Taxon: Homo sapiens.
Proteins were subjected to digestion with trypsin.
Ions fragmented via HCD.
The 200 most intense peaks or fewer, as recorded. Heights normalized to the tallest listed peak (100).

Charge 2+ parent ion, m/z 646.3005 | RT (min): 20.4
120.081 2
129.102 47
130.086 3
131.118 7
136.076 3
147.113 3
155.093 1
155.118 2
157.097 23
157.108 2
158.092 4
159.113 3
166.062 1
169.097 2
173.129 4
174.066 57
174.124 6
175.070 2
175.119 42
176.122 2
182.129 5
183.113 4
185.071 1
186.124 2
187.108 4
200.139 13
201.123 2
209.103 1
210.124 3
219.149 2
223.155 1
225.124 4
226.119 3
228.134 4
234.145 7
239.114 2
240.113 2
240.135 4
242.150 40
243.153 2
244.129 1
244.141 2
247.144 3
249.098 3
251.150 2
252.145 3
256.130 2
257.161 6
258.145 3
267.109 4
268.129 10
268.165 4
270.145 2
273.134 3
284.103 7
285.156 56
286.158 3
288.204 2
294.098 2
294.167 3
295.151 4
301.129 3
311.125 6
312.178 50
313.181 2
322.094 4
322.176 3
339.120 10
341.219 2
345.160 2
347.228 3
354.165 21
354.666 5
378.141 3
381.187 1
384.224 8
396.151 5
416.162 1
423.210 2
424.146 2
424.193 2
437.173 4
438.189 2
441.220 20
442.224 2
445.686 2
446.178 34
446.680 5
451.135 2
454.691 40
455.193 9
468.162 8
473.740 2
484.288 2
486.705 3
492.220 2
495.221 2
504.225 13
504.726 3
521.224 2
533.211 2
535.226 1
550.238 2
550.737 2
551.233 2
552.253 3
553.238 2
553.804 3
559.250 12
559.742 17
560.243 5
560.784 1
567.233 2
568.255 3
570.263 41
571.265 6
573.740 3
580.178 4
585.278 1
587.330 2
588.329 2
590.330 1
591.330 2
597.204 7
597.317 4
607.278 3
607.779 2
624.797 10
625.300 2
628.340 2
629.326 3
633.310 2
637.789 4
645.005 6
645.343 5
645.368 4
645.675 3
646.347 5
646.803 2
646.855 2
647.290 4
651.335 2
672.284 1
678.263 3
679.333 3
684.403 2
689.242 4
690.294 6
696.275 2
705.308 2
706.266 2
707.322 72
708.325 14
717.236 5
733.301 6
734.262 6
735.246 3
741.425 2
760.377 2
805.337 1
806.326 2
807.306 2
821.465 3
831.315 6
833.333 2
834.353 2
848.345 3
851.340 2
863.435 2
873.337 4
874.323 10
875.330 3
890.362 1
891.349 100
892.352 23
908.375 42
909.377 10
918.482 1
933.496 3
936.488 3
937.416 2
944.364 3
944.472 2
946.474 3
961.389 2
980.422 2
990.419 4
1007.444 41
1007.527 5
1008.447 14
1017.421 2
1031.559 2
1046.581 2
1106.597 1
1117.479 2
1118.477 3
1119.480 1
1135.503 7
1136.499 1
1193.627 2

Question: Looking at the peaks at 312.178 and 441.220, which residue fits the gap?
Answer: The gap equals 129.042 and corresponds to glutamate (E), which has a residue mass of 129.043.

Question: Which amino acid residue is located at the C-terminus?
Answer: Arginine, i.e. R.

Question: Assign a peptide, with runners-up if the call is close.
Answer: [Carbamyl]-IQNWHEEHR
Confidence in the match: confident, 99%

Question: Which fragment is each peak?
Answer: 707.322: y5, 285.156: b2, 312.178: y2, 129.102: a1, 175.119: y1, 1007.444: y7, 570.263: y4, 157.097: b1, 354.165: y5^2, 441.220: y3, 559.742: y8-NH3^2, 1008.447: y7 iso1, 708.325: y5 iso1, 504.225: y7^2, 559.250: b8^2, 268.129: b2-NH3, 1135.503: y8, 690.294: y5-NH3, 571.265: y4 iso1, 257.161: a2, 354.666: y5^2 iso1, 396.151: HEE internal, 560.243: y8-NH3^2 iso1, 637.789: p-NH3^2, 267.109: HE internal, 990.419: y7-NH3, 158.092: y1-NH3, 295.151: y2-NH3, 552.253: y4-H2O, 294.167: y2-H2O, 1118.477: y8-NH3, 249.098: HE-H2O internal, 273.134: NW-CO internal, 504.726: y7^2 iso1, 568.255: y8^2, 301.129: NW internal, 286.158: b2 iso1, 378.141: HEE-H2O internal, 423.210: y3-H2O, 533.211: HEEH internal, 438.189: NWH internal, 553.238: y4-NH3, 313.181: y2 iso1, 424.193: y3-NH3, 157.108: y1-H2O, 239.114: HE-CO internal, 705.308: b5-NH3, 1117.479: b8, 567.233: NWHE internal, 834.353: b6-NH3, 442.224: y3 iso1, 345.160: y5-H2O^2, 980.422: b7, 495.221: y7-H2O^2, 550.238: b8-H2O^2, 176.122: y1 iso1, 585.278: b4, 381.187: b3-H2O, 1119.480: y8-NH3 iso1, 1136.499: y8 iso1

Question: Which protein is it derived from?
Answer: Radixin (RDX, P35241), residues 172 to 180.

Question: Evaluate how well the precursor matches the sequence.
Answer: Expected m/z 646.3000; deviation +0.8 ppm.